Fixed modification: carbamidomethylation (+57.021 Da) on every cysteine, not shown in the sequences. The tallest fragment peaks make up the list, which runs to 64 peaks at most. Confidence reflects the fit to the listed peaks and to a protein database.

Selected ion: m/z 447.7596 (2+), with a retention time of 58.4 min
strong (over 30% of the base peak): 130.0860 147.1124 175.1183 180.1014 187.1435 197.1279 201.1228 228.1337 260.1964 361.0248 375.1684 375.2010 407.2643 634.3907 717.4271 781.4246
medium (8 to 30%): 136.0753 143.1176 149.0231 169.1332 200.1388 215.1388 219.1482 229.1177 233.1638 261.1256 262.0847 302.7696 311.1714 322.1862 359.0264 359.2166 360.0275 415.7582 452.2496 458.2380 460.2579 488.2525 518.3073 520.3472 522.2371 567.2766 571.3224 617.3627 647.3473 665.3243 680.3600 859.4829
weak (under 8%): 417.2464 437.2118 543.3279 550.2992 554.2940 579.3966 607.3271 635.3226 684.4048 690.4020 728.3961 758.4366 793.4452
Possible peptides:
* LM(ox)NIFLK: 0.99
PTMs: oxidation on M2
Chemical formula: C42H71N9O10S
Calculated monoisotopic mass: 893.5045 Da
Error: +0.2 ppm
Intensity explained: 47%
Bonds covered: 6 of 6
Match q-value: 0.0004
Observed mass: 893.505 Da
Order not fixed by the main ion series: none
Labelled peaks: y1-NH3 130.0860, y1 147.1124, b2-CH4SO 197.1279, y2 260.1964, b2 261.1256, b3-CH4SO 311.1714, b3 375.1684, int. NIF 375.2010, y3 407.2643, prec-CH4SO++ 415.7582, a4 460.2579, b4 488.2525, y4 520.3472, int. M(ox)NIF 522.2371, b5-CH4SO 571.3224, a5 607.3271, y5-NH3 617.3627, y5 634.3907, b5 635.3226, b6-CH4SO 684.4048, y6-CH4SO 717.4271, y6 781.4246

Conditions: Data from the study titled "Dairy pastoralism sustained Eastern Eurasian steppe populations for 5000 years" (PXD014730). Ancient dental calculus from individuals at archaeological sites in the Eastern Eurasian steppe was analysed by shotgun proteomics to detect dietary milk proteins. The aim was to date the onset of ruminant and horse dairying across about 5000 years. The sample: organism: Homo sapiens (ancient); material: dental calculus; extract: demineralized, SP3 protein extraction. Proteins were proteolysed with trypsin. Instrument: Q Exactive.